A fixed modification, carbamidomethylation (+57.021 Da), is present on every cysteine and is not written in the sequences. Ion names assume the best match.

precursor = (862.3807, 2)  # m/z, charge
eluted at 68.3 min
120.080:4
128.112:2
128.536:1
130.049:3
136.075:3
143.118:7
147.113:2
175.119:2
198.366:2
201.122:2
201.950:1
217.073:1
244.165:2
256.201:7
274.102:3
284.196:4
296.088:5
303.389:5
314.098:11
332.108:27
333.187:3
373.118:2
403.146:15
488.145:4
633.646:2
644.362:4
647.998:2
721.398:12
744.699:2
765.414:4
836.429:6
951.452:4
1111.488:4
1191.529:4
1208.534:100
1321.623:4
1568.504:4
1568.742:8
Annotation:
y1 +R 175.119
y3 +SA 333.187
y6 +FLQ 721.398
y7 +D 836.429
y8 +D 951.452
y9 +C 1111.488
y10 +P 1208.534
y11 +L 1321.623
b1 +[+42.0106]-S 130.049
b3 +SD 332.108
b4 +A 403.146
b3-H2O 314.098
internal-SDA 274.102
internal-PCD 373.118
internal-PCDD 488.145
immonium F 120.080
Sequence: [+42.0106]-SSDALPCDDFLQSAR
ID confidence: 99%
Competing matches: -
Formula: C71H110N20O28S
Monoisotopic mass: 1722.7519 Da
Precursor mass error: -2.9 ppm
Explained intensity: 72%
Backbone bonds with an ion: 10 of 14
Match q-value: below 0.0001

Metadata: Sample source (organism): Schistosoma mansoni. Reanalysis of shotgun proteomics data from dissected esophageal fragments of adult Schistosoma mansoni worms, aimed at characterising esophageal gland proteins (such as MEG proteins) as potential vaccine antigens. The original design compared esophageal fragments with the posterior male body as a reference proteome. Recorded for this sample: material: esophageal fragment of adult worm; time: adult, 45 days after mouse infection. Protease: trypsin. The experiment used Q Exactive HF as its mass spectrometer.